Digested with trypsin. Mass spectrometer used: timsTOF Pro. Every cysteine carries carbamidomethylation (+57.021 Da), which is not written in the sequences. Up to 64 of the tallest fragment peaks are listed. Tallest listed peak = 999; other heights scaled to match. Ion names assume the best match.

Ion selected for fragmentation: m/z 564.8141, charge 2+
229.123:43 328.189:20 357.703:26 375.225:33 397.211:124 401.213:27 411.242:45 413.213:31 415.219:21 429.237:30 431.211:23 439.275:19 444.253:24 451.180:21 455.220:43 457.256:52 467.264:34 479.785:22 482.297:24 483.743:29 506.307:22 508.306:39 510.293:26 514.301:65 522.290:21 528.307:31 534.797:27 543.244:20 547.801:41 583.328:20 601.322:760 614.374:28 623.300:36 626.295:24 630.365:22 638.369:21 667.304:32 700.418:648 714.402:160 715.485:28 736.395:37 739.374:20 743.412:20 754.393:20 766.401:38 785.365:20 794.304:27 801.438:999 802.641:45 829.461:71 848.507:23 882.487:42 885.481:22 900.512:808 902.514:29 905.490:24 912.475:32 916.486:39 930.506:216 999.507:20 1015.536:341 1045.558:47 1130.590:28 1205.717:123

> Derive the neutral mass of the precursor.
Taking the proton mass 1.00728 off the m/z and then multiplying by 2 gives 1127.614 Da.

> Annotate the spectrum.
328.19 = b3 | 357.70 = y6++ | 375.23 = y3 | 397.21 = b4-H2O | 415.22 = b4 | 510.29 = b5-H2O | 528.31 = b5 | 601.32 = y5 | 714.40 = y6 | 736.40 = b7-H2O | 754.39 = b7 | 801.44 = y7 | 882.49 = y8-H2O | 900.51 = y8 | 1015.54 = y9

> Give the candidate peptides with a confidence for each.
LDVSIPEVEK
Certainty: 0.99

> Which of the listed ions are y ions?
y3, y5, y6, y7, y8 and y9.